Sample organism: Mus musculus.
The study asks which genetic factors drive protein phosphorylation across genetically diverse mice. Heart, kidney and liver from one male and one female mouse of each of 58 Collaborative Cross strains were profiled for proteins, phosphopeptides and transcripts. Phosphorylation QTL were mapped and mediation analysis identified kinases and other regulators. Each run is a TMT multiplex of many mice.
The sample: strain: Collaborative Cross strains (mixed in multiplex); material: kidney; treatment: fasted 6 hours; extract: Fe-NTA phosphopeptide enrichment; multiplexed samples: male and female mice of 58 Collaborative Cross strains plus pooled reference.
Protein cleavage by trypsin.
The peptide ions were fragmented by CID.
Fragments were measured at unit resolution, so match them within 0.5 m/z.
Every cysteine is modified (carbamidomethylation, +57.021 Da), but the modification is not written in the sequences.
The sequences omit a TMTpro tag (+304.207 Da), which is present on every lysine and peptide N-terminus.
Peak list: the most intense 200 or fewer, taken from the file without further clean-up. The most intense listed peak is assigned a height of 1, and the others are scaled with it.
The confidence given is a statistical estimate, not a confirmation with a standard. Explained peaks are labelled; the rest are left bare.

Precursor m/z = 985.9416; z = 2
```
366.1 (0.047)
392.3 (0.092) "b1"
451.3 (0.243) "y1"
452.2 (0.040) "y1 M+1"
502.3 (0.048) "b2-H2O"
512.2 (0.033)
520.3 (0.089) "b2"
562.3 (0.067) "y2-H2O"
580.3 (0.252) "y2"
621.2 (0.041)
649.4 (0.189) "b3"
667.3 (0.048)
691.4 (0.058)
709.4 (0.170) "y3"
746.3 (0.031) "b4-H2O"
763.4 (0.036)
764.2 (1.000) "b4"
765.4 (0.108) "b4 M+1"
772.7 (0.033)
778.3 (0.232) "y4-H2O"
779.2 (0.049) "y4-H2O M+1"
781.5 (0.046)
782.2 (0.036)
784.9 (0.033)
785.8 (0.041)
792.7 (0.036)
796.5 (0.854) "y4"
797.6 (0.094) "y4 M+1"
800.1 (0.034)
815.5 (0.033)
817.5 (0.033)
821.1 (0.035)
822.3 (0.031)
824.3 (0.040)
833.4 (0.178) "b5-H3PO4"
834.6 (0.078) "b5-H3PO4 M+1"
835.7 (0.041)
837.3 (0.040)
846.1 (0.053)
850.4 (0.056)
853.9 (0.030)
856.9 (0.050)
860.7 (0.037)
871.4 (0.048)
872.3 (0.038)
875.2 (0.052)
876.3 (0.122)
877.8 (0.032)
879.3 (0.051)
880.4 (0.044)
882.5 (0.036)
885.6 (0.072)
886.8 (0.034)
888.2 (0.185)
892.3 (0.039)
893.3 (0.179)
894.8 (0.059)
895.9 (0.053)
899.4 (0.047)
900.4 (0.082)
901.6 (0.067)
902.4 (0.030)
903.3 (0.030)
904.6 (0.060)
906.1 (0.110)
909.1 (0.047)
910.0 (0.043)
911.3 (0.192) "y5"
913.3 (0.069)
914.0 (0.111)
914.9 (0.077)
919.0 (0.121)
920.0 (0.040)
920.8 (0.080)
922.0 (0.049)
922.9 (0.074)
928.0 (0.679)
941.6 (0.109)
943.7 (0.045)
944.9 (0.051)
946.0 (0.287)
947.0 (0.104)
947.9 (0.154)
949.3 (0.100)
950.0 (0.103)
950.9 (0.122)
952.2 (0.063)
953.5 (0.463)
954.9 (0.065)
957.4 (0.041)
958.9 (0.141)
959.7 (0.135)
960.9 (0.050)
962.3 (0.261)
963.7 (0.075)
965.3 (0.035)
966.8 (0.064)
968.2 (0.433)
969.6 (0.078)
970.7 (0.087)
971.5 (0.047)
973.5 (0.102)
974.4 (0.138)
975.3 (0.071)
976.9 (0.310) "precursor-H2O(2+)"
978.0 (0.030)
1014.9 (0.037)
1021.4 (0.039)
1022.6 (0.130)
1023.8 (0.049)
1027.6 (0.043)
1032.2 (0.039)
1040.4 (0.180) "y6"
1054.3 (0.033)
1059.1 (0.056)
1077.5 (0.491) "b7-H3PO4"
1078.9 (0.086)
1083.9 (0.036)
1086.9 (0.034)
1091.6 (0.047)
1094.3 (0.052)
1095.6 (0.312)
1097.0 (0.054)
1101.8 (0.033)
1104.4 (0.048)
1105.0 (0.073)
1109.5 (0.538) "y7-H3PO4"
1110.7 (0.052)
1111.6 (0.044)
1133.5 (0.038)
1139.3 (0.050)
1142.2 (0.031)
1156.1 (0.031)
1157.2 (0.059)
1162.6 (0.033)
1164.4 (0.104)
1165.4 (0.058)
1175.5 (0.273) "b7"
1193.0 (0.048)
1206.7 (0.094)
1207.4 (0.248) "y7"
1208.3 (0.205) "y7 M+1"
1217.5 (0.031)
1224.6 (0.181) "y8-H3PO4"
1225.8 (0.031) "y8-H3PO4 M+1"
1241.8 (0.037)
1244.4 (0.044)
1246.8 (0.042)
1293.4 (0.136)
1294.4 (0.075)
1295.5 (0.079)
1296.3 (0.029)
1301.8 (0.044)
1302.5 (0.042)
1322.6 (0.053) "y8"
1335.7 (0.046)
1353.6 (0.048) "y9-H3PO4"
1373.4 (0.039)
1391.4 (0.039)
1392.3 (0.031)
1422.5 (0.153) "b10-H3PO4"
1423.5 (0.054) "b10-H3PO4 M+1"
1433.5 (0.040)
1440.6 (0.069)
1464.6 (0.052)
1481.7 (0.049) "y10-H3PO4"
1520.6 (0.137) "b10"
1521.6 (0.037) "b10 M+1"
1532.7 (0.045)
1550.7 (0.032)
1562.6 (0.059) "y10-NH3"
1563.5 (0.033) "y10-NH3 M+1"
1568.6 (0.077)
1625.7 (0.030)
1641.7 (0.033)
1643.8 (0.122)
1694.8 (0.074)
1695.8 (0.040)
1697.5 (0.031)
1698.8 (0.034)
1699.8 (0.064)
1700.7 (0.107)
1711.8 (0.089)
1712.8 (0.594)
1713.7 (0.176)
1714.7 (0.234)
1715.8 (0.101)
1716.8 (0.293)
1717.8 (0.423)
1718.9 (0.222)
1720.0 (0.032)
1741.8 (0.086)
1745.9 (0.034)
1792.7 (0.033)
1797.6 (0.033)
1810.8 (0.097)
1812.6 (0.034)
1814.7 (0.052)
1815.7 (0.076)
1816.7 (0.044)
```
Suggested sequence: SQEDS[Phospho]EDSEEK, 0.85; or SQEDSEDS[Phospho]EEK, 0.10
Chemical formula: C64[13C]14H126N15[15N]4O37P
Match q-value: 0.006
Protein: Nuclear ubiquitous casein and cyclin-dependent kinase substrate 1 (Nucks1, Q80XU3)
Location: 54-64
Species: Mus musculus
Neutral mass: 1969.869 Da
Specificity: one end was not made by the enzyme